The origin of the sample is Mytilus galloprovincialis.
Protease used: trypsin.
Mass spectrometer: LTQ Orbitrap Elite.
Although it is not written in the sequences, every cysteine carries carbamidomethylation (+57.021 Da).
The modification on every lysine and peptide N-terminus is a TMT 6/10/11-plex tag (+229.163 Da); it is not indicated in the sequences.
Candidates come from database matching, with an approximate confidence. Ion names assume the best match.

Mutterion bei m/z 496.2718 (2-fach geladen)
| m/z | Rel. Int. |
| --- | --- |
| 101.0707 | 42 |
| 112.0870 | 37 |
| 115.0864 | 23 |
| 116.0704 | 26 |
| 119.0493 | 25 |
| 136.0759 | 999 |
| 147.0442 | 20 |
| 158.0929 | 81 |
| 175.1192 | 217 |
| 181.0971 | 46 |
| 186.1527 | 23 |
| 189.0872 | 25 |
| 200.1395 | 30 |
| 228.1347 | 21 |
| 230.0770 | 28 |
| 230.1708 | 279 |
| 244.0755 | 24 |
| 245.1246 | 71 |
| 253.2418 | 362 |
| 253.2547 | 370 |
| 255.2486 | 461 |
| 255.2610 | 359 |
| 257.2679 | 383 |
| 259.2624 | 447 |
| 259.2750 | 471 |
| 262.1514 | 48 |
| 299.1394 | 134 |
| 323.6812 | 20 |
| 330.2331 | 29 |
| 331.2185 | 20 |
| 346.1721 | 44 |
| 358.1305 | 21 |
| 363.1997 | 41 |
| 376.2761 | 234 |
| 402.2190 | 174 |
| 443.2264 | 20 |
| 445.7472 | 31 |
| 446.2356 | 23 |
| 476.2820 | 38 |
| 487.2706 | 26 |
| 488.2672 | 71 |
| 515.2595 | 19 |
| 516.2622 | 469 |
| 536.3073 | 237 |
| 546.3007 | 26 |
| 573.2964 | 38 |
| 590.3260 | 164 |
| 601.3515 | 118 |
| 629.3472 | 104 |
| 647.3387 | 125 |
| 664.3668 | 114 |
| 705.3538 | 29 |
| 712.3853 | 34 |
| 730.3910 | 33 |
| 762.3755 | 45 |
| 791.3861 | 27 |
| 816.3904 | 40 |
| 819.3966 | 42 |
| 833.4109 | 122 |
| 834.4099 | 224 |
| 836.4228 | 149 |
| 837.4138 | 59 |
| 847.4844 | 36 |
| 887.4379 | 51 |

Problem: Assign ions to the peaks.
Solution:
175.12	y1 +R
262.15	y2 +S
363.20	y3 +T
476.28	y4 +I
590.33	y5 +N
705.35	y6 +D
402.22	b2 +GD
516.26	b3 +N
629.35	b4 +I
730.39	b5 +T
158.09	y1-NH3
245.12	y2-NH3
346.17	y3-NH3
573.30	y5-NH3
712.39	b5-H2O
488.27	a3
601.35	a4
487.27	p-H2O^2+
112.09	imm. R-NH3
230.17	intact tag

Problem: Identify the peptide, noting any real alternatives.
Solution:
- GDNITSR: firm, 99%

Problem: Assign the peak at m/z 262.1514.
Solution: Assignment for m/z 262.1514: y2, i.e. the last 2 residues (SR), charge 1+.

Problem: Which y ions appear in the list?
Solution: y1, y2, y3, y4, y5 and y6.